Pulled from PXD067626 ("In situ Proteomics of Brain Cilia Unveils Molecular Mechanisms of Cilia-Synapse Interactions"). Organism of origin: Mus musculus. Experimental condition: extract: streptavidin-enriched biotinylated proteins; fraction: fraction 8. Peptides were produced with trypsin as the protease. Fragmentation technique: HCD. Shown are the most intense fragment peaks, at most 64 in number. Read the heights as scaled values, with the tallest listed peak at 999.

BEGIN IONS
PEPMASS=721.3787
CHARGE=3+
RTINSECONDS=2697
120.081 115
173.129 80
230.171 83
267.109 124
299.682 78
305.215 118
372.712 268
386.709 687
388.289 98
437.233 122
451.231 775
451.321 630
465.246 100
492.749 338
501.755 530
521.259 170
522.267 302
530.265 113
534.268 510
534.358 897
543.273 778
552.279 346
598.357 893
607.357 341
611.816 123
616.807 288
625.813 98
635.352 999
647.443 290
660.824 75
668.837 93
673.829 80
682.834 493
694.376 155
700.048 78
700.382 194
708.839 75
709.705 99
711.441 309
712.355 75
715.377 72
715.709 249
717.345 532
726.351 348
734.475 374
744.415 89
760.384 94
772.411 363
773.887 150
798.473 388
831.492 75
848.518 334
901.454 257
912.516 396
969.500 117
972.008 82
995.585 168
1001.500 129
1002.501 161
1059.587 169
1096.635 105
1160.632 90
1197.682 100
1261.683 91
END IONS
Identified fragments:
451.32 y1 +K[+304.2071]
598.36 y2 +M[+15.9949]
299.68 y2++
711.44 y3 +I
798.47 y4 +S
912.52 y5 +N
1059.59 y6 +F
1160.63 y7 +T
1261.68 y8 +T
465.25 b1 +[+304.2071]-C[+57.0215]
522.27 b2 +G
635.35 b3 +I
772.41 b4 +H
386.71 b4++
901.45 b5 +E
451.23 b5++
1002.50 b6 +T
501.76 b6++
552.28 b7++ +T
625.81 b8++ +F
682.83 b9++ +N
726.35 b10++ +S
534.36 y2-CH4SO
647.44 y3-CH4SO
734.48 y4-CH4SO
848.52 y5-CH4SO
995.59 y6-CH4SO
1096.64 y7-CH4SO
1197.68 y8-CH4SO
492.75 b6-H2O++
543.27 b7-H2O++
616.81 b8-H2O++
673.83 b9-H2O++
717.35 b10-H2O++
773.89 b11-H2O++
607.36 a3
744.42 a4
700.05 precursor-CH4SO+++
715.38 precursor-H2O+++
715.71 precursor-NH3+++
267.11 HE internal
120.08 immonium F
305.22 cleaved tag
700.38 precursor-CH4SO+++ iso1
Proposed peptides: {"[+304.2071]-C[+57.0215]GIHETTFNSIM[+15.9949]K[+304.2071]": 0.99}
Mods: a TMTpro tag on the N-terminus, carbamidomethylation on C1, oxidation on M12 and a TMTpro tag on K13
Monoisotopic mass: 2161.1157 Da
Precursor error: -0.7 ppm
Bonds covered: 12 of 12
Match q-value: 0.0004
Neutral mass: 2161.114 Da
Residues the ladder does not order: none